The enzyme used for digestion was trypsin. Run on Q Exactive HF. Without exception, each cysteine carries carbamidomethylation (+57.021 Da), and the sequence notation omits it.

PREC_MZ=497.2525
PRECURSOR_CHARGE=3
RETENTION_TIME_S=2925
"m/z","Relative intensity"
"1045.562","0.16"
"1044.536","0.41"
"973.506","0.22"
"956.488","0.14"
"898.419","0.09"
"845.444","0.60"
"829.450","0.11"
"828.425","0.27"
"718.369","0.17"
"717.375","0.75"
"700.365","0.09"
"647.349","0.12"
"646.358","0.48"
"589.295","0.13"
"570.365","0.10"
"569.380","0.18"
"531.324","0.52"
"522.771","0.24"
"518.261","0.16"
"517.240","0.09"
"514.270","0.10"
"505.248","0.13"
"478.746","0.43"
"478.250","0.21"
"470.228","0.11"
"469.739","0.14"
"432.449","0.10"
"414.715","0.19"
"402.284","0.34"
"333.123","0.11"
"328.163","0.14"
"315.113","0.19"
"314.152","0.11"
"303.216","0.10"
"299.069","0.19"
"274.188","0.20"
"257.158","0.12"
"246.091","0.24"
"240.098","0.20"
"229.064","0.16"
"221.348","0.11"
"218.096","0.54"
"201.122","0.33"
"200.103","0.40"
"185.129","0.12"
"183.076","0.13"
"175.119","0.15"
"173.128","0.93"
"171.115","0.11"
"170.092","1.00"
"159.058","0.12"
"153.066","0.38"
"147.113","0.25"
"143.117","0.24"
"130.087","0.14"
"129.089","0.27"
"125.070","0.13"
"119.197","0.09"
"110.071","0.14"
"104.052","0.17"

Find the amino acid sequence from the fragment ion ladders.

The neutral mass is 1488.736 Da for the 3+ precursor at m/z 497.2525.

y ladder, starting at 19.018 for water plus a proton, read from the C-terminus:
y1 147.113: +128.095 = K
y2 303.216: +156.103 = R
y3 402.284: +99.068 = V
y4 531.324: +129.040 = E
y5 646.358: +115.034 = D
y6 717.375: +71.017 = A
y7 845.444: +128.069 = Q
y8 973.506: +128.062 = Q
y9 1044.536: +71.030 = A
The gap from the last y ion to the whole peptide (MH+) is 445.21, which corresponds to a gap that this step does not resolve

b series, reading in from the N-terminus, initial value a proton (1.007):
b2 246.091: +245.084 = a gap that may be M + N (this step gives no order)
b3 333.123: +87.032 = S
b5 517.240: +184.117 = a gap that may be A + L/I (this step gives no order)

Across the two ladders, b 333.123 to the complement of y 1044.536: 113.09 = L/I

Sequence with mass gaps: {245.084}SLAQQADEVRK. L is written for L/I.

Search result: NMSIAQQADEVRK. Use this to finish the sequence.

245.084 Da is NM, whose residues add up to 245.083.
Calculated mass 1488.735 Da; observed 1488.736 Da.

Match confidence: 99%
Marked peaks: 173.128 = internal SI-CO; 717.375 = y6; 845.444 = y7; 218.096 = a2; 531.324 = y4; 646.358 = y5; 478.746 = y8-NH3 2+; 1044.536 = y9; 200.103 = internal AQ; 402.284 = y3; 201.122 = internal SI; 828.425 = y7-NH3; 147.113 = y1; 246.091 = b2; 522.771 = y9 2+; 973.506 = y8; 478.250 = y8-H2O 2+; 315.113 = b3-H2O; 414.715 = y7-NH3 2+; 104.052 = imm. M; 229.064 = b2-NH3; 130.087 = y1-NH3; 956.488 = y8-NH3; 328.163 = internal AQQ; 185.129 = internal IA; 257.158 = y4-H2O 2+; 333.123 = b3; 303.216 = y2; 514.270 = y9-NH3 2+; 517.240 = b5; 700.365 = y6-NH3